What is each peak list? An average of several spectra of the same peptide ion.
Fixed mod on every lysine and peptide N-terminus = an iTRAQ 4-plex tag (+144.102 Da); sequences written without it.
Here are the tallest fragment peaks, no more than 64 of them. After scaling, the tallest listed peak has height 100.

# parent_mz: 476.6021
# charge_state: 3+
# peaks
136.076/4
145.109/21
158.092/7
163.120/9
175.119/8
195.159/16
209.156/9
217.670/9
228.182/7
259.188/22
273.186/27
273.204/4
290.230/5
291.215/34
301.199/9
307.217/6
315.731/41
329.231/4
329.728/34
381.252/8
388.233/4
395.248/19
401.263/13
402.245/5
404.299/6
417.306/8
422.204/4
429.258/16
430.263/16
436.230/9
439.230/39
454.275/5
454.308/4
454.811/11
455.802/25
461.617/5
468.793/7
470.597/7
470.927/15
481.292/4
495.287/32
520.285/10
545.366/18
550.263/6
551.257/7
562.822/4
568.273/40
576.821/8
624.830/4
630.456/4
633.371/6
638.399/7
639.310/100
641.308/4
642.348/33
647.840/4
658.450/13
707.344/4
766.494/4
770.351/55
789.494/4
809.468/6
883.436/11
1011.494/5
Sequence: KQLMAEYTR [very high, 99%]
Modified residues: only the fixed ones
Intensity explained: 56%
Order taken from the database: none
Interpreted peaks:
175.119  y1
439.230  y3
568.273  y4
639.310  y5
770.351  y6
883.436  y7
1011.494  y8
417.306  b1
209.156  b1^2
545.366  b2
273.186  b2^2
658.450  b3
329.728  b3^2
789.494  b4
395.248  b4^2
495.287  b6^2
576.821  b7^2
158.092  y1-17
422.204  y3-17
550.263  y4-18
630.456  a3
470.597  p-18^3
470.927  p-17^3
136.076  Imm-Y
145.109  cleaved tag

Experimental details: The sample analysed here came from Plasmodium falciparum. Fragmentation was carried out by HCD.